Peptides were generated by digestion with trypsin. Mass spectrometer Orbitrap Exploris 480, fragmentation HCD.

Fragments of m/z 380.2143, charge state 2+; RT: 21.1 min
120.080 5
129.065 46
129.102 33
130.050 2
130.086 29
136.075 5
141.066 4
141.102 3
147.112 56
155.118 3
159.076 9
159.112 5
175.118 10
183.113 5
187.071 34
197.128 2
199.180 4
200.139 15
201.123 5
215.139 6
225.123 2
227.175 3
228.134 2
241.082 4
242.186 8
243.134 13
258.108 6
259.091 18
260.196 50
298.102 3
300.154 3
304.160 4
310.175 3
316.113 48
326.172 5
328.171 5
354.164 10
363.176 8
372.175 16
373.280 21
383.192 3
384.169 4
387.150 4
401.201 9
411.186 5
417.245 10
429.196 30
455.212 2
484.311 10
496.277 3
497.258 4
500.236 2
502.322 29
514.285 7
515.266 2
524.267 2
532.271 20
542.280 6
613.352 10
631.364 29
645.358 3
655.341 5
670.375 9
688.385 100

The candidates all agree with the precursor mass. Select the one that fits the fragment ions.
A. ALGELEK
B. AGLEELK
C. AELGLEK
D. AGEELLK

Selected: D, AGEELLK.

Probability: 99%
Peak assignments:
ion	m/z
y6	688.385
y1	147.112
y2	260.196
int(GEE)	316.113
b2	129.065
int(GE)	187.071
y1-H2O	129.102
int(GEEL)	429.196
y1-NH3	130.086
y5	631.364
y4	502.322
y3	373.280
int(EE)	259.091
int(EEL)	372.175
int(EL)	243.134
y4-H2O	484.311
y5-H2O	613.352
int(EEL-H2O)	354.164
int(GE-CO)	159.076
y6-H2O	670.375
y2-H2O	242.186
int(EL-CO)	215.139
b3	258.108
int(EE-H2O)	241.082
b4	387.150
int(LL-CO)	199.180
int(GEE-H2O)	298.102
int(LL)	227.175
int(EL-H2O)	225.123
b5	500.236